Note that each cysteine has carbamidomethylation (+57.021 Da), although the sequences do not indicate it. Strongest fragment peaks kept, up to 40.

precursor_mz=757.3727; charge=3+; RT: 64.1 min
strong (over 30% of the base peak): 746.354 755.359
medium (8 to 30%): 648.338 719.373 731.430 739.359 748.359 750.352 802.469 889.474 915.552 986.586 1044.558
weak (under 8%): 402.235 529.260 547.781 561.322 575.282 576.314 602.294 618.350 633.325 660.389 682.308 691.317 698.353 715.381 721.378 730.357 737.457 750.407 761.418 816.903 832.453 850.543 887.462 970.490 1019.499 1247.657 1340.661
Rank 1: AADAFVELADASGYGLAVM[Oxidation]PSAK
Assignment confidence: 90%
Modified residues: oxidation on M19; Chemical formula: C100H156N24O34S; Neutral mass: 2269.096 Da; Order not fixed by the main ion series: A1-V6, E7-Y14, V18-M19, P20-K23
Peak annotations: y4 (402.235), y6 (648.338), y7 (719.373), y8 (832.453), y9 (889.474), b6 (575.282)

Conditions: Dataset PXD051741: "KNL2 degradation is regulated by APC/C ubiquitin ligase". The sample comes from Arabidopsis thaliana. GS-tagged KNL2 was affinity-purified on IgG magnetic beads from PSB-D cell extracts, separated by SDS-PAGE, and the gel lanes were sliced and digested in-gel with trypsin. Peptides were run on a C18 nanoLC coupled to a maXis plus UHR-QTOF with DDA and CID. Experimental condition: extract: IgG bead affinity purification, in-gel tryptic digest. For digestion, trypsin was used. Data acquired on maXis.